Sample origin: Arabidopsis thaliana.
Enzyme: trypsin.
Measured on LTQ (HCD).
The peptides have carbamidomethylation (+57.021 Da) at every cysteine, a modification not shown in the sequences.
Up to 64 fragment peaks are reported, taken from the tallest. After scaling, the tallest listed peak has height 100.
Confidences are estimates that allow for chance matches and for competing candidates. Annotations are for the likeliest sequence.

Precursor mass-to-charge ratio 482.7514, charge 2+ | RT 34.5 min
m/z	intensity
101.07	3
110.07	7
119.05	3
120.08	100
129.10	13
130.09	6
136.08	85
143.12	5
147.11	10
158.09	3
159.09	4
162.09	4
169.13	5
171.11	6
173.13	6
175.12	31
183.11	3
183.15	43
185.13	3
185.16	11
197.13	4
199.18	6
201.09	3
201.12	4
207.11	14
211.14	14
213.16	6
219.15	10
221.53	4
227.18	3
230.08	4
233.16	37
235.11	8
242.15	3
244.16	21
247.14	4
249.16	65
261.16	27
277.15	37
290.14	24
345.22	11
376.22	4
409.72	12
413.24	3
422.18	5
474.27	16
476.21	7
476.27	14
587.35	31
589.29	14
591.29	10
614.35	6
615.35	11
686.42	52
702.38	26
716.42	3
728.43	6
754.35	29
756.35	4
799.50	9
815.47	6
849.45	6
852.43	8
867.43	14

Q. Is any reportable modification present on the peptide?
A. No, none to report.

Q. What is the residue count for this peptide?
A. It has 8 residues.

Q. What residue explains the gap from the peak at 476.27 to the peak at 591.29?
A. The step is 115.02; aspartate (D) has residue mass 115.03 and matches it.

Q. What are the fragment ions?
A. [(175.12, "y_1"), (476.27, "y_4"), (591.29, "y_5"), (754.35, "y_6"), (867.43, "y_7"), (211.14, "b_2"), (158.09, "y_1-NH3"), (183.15, "a_2"), (136.08, "imm. Y")]

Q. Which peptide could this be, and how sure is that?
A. PLYDLMGR
Reliability: high

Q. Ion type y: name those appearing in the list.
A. y1, y4, y5, y6 and y7.

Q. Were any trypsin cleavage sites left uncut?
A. No.

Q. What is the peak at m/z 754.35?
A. Peak at m/z 754.35, assigned y_6: the last 6 residues (YDLMGR), charge 1+.